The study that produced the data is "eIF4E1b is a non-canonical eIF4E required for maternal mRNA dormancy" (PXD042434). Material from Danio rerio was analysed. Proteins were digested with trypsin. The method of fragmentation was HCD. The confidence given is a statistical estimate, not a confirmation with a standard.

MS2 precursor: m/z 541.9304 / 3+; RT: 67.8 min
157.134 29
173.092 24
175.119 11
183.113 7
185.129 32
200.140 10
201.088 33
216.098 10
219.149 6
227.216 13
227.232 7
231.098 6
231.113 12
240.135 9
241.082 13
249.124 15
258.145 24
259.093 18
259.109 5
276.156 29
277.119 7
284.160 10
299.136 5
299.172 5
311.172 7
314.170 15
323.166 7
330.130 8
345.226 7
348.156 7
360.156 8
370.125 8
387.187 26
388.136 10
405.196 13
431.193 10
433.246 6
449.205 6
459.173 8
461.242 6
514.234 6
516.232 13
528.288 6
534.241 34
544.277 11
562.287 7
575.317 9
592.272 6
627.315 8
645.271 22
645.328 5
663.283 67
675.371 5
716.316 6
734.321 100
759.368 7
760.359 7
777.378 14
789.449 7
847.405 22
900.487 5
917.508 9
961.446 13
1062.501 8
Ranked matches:
  IAEFTTNLAEEEEK (firm, 99%)
PTMs: none
Monoisotopic mass: 1622.7675 Da
Precursor mass error: +1.1 ppm
Share of listed intensity explained: 80%
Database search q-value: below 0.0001
Taxon: Danio rerio
Residues the ladder does not order: I1-A2, E13-K14
Annotated peaks: 734.321 [y6]; 663.283 [y5]; 534.241 [y4]; 201.088 [int(AE)]; 185.129 [b2]; 276.156 [y2]; 157.134 [a2]; 387.187 [y3-H2O]; 173.092 [int(AE-CO)]; 258.145 [y2-H2O]; 847.405 [y7]; 645.271 [y5-H2O]; 259.093 [int(EE)]; 314.170 [b3]; 249.124 [int(FT)]; 777.378 [b7]; 516.232 [y4-H2O]; 961.446 [y8]; 241.082 [int(EE-H2O)]; 405.196 [y3]; 231.113 [int(FT-H2O)]; 544.277 [b5-H2O]; 388.136 [int(EEE)]; 216.098 [int(TN)]; 459.173 [int(AEEE)]; 370.125 [int(EEE-H2O)]; 330.130 [int(AEE)]; 1062.501 [y9]; 277.119 [int(EF)]; 759.368 [b7-H2O]; 562.287 [b5]; 348.156 [int(AEF)]; 231.098 [int(EE-CO)]; 433.246 [a4]; 449.205 [int(AEFT)]; 461.242 [b4]; 716.316 [y6-H2O]; 259.109 [y4-NH3(2+)]; 299.172 [int(NLA)]; 645.328 [b6-H2O]